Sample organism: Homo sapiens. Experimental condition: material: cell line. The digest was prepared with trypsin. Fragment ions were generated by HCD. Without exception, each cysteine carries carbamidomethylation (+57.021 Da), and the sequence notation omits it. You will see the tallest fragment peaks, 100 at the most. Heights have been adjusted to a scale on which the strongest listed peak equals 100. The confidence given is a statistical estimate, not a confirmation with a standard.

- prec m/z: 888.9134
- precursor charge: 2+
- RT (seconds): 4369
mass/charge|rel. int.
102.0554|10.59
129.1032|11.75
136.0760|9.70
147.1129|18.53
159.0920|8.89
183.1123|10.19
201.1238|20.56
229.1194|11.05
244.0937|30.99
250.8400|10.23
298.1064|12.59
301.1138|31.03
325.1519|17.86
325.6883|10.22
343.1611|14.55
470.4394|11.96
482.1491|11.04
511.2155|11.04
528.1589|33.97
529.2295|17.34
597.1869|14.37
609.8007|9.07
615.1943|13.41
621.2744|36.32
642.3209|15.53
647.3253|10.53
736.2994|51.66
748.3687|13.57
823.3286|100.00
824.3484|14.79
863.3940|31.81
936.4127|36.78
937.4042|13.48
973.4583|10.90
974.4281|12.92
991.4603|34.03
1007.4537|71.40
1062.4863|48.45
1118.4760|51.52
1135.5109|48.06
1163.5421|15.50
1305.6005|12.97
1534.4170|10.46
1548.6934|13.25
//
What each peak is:
102.0554: a(1)
129.1032: y(1)-H2O
147.1129: y(1)
201.1238: a(2)
229.1194: b(2)
244.0937: int. NE
301.1138: int. NEG
325.1519: b(3)-H2O
343.1611: b(3)
511.2155: b(5)-H2O
529.2295: b(5)
621.2744: y(5)
642.3209: b(6)
736.2994: y(6)
823.3286: y(7)
936.4127: y(8)
1007.4537: y(9)
1118.4760: y(10)-NH3
1135.5109: y(10)
1305.6005: y(12)
1548.6934: y(14)
Best match: EVNEGIQALSN(deam)SEEEK
Estimated confidence: confident, 99%
Next best: n/a
Precursor error: +3.4 ppm | Explained intensity: 63% | From protein: Formin-binding protein 4 (FNBP4, Q8N3X1) | Protein positions: 303-318